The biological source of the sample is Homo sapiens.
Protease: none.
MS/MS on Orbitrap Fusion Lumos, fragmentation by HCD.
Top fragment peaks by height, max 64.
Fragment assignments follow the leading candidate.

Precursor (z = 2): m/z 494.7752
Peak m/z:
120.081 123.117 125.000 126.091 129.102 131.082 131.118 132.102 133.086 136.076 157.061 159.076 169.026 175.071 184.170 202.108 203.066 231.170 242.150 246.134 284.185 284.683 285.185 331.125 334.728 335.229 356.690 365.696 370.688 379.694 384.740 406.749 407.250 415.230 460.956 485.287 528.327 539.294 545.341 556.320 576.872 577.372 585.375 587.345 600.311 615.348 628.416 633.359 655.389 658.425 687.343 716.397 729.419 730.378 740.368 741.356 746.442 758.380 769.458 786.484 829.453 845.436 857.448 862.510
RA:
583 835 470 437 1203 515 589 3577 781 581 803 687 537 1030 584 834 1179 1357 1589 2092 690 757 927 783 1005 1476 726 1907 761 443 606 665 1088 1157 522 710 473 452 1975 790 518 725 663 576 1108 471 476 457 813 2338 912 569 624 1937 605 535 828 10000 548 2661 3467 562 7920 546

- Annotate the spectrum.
  132.102 y1, 231.170 y2, 545.341 y5, 658.425 y6, 786.484 y7, 203.066 b2, 331.125 b3, 600.311 b5, 687.343 b6, 758.380 b7, 379.694 b7(2+), 857.448 b8, 769.458 y7-NH3, 384.740 y7-H2O(2+), 740.368 b7-H2O, 741.356 b7-NH3, 370.688 b7-H2O(2+), 175.071 a2, 829.453 a8, 131.082 SA-CO internal, 159.076 SA internal, 242.150 QI internal, 485.287 QIRS internal

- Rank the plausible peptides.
  SDQIRSAVL (prob. 99%)

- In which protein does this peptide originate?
  Trifunctional enzyme subunit alpha, mitochondrial (HADHA, P40939), residues 82 to 90.

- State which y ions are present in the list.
  y1, y2, y5, y6 and y7.